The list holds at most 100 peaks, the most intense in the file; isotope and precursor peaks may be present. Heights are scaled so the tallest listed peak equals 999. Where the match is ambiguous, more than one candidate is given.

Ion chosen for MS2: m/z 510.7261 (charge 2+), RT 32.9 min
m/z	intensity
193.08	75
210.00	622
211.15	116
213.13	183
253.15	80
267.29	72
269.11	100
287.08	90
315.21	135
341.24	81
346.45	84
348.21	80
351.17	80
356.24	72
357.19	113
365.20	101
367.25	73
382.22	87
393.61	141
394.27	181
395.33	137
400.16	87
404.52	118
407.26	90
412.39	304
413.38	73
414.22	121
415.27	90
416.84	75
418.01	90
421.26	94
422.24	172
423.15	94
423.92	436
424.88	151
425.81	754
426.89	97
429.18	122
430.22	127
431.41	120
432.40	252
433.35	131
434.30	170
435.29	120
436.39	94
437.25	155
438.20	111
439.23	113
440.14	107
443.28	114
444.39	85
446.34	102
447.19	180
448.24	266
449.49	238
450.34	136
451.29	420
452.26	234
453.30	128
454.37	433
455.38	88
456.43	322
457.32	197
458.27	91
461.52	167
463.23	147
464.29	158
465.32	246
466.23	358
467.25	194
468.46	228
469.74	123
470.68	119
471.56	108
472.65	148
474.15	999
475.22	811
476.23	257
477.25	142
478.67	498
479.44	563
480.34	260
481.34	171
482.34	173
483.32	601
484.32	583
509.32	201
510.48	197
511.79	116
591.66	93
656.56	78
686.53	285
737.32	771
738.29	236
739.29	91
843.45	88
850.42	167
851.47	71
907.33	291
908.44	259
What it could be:
1. LGIY(+79.97)EAM(+15.99)K (90%)
Molecular formula: C42H70N9O16PS
Matched intensity: 15%
Backbone bonds with an ion: 4 of 7
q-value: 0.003
Neutral mass: 1019.438 Da
Residues the ladder does not order: Y4-E5, A6-K8
Peaks accounted for: 267.29 [b3-NH3]; 365.20 [y3]; 416.84 [y6-H2O(2+)]; 425.81 [y6(2+)]; 454.37 [y7(2+)]; 737.32 [y5]; 738.29 [y5 isotope]; 850.42 [y6]; 851.47 [y6 isotope]; 907.33 [y7]

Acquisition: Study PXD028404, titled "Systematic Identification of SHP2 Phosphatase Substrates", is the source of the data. The sample was taken from Homo sapiens. For digestion, trypsin was used. Instrument used: LTQ Orbitrap Velos. Fragmentation used: CID. Fragment tolerance: 0.5 m/z.